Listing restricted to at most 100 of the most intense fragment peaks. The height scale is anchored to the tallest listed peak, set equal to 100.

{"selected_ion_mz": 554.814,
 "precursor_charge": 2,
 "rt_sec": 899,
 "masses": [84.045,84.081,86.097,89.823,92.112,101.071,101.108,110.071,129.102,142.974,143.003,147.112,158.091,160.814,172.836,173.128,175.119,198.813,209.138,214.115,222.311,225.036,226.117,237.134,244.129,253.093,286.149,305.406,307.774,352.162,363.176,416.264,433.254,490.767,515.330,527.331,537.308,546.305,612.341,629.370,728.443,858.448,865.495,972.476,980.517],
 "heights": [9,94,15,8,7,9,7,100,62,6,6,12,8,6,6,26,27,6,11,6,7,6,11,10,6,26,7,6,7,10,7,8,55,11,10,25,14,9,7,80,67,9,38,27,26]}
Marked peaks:
84.045 immonium Q-NH3
84.081 immonium K-NH3
86.097 immonium L/I
101.071 immonium Q
101.108 a1
110.071 immonium H
158.091 y1-NH3
175.119 y1
209.138 internal-HV-CO
226.117 b2-H2O
237.134 internal-HV
244.129 b2
253.093 internal-DH
286.149 y2-NH3
352.162 internal-DHV
363.176 b3-H2O
416.264 y3
433.254 y7++
490.767 y8++
515.330 y4
546.305 precursor-NH3++
612.341 y5-NH3
629.370 y5
728.443 y6
865.495 y7
980.517 y8
Interpretation: KDHVNVLQR
Chance of being right: 0.99
Also possible: none
Formula: C47H81N17O14 | Calculated monoisotopic mass: 1107.6149 Da | Share of listed intensity explained: 73% | Cleavages seen: 7 of 8 | Measured neutral mass: 1107.613 Da | Residues whose order the peaks leave open: L7-Q8

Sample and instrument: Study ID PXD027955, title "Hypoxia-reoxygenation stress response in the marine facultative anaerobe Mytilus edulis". Derived from Mytilus edulis. Experimental condition: material: digestive gland mitochondria; extract: phosphoprotein enrichment; treatment: normoxic control. Enzyme used for proteolysis: trypsin. Data were collected on Q Exactive.